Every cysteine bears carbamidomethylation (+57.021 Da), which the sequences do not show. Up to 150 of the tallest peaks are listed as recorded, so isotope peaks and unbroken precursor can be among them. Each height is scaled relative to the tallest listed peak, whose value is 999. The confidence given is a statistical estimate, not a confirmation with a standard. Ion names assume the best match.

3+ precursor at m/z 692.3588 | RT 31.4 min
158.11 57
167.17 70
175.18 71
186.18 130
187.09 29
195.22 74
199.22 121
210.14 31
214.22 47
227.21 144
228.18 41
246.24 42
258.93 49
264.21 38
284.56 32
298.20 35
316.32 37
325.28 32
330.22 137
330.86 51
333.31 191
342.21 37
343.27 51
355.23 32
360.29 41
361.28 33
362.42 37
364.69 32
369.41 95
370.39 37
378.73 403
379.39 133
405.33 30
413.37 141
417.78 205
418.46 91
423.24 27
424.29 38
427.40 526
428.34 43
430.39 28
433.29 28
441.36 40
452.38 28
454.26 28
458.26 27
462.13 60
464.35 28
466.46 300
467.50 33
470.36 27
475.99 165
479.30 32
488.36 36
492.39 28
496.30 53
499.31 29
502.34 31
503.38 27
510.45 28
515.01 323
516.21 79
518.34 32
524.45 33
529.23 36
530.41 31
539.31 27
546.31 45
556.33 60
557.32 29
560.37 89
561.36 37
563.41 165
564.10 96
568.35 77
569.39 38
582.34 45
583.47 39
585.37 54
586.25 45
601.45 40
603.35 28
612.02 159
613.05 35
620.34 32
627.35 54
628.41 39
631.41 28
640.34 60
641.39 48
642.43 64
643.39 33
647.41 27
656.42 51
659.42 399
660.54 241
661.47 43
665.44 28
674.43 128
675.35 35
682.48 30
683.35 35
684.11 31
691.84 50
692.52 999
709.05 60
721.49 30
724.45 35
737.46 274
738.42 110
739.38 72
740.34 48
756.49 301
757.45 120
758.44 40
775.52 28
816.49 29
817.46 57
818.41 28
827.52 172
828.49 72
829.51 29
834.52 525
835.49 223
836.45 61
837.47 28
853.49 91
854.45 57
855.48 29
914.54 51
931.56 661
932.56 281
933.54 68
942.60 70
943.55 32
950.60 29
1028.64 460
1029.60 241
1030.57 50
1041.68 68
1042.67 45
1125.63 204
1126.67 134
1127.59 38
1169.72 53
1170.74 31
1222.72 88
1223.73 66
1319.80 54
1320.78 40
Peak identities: y1 175.18 | a2 199.22 | b2 227.21 | b3 298.20 | y7++ 369.41 | b7++ 378.73 | y8++ 417.78 | b8++ 427.40 | y9++ 466.46 | b9++ 475.99 | y4-NH3 479.30 | y4 496.30 | b5 499.31 | y10++ 515.01 | y11++ 563.41 | y12++ 612.02 | y6 640.34 | b6-NH3 642.43 | b6-NH3 13C 643.39 | b6 659.42 | y14++ 709.05 | y7 737.46 | b7 756.49 | b7 13C 757.45 | y8-H2O 816.49 | y8-NH3 817.46 | y8-NH3 13C 818.41 | y8 834.52 | b8 853.49 | b8 13C 854.45 | y9-NH3 914.54 | y9 931.56 | b9 950.60 | y10 1028.64 | y10 13C 1029.60 | y11 1125.63 | y12 1222.72 | y13 1319.80
Candidate: ILASNCPPPPPPPPGSPSHR - firm
Modified residues: only the fixed ones | Formula: C92H143N27O26S | Precursor error: +6.1 ppm | Explained intensity: 48% | From protein: Flagellum targeting protein kharon1 (Tb10.6k15.1500, Q38A80) | Protein positions: 16-35 | Residues whose order the peaks leave open: S4-N5, G15-S16, P17-H19

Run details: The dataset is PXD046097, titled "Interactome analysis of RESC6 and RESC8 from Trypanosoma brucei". The biological material was derived from Trypanosoma brucei. Sample conditions: strain: procyclic form 29-13; material: mitochondrial extract; extract: streptavidin pulldown of biotinylated proteins; genotype: RESC6-TurboID, RESC14 RNAi. The peptides result from digestion with trypsin. Data were collected with HCD fragmentation on Orbitrap Fusion Lumos. Fragments were measured at unit resolution, so match them within 0.5 m/z.